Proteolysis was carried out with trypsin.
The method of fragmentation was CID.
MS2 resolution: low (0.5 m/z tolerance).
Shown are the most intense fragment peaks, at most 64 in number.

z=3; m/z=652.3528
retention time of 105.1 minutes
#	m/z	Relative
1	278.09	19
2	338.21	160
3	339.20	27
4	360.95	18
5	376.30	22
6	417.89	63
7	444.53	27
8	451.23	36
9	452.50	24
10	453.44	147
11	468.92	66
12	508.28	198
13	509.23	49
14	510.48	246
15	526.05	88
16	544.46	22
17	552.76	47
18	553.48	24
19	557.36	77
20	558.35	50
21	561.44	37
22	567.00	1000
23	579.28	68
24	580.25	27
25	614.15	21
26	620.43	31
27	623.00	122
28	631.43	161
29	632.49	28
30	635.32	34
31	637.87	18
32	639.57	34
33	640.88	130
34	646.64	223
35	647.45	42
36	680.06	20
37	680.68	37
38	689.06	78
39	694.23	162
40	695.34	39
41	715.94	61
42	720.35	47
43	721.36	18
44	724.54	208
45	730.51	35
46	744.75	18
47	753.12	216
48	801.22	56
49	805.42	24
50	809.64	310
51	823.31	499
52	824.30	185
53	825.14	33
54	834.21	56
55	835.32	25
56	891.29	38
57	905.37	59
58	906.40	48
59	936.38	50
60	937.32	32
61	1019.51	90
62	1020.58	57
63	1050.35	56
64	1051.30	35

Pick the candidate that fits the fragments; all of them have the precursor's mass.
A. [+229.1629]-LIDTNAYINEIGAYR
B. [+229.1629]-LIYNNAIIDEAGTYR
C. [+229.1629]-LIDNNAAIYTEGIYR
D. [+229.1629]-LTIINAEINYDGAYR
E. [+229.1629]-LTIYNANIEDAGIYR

Option E: [+229.1629]-LTIYNANIEDAGIYR. Matched ions (b and y): 3 for A, 2 for B, 4 for C, 4 for D and 17 for E.

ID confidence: 99%
Annotated peaks:
m/z 338.21: y2
m/z 451.23: y3
m/z 453.44: b6²⁺
m/z 508.28: y4
m/z 509.23: y4+i
m/z 510.48: b7²⁺
m/z 526.05: y9²⁺
m/z 557.36: b3
m/z 567.00: b8²⁺
m/z 579.28: y5
m/z 580.25: y5+i
m/z 631.43: b9²⁺
m/z 646.64: p-H2O³⁺
m/z 694.23: y6
m/z 695.34: y6+i
m/z 720.35: b4
m/z 721.36: b4+i
m/z 724.54: b11²⁺
m/z 753.12: b12²⁺
m/z 809.64: b13²⁺
m/z 823.31: y7
m/z 824.30: y7+i
m/z 936.38: y8
m/z 937.32: y8+i
m/z 1019.51: b7
m/z 1020.58: b7+i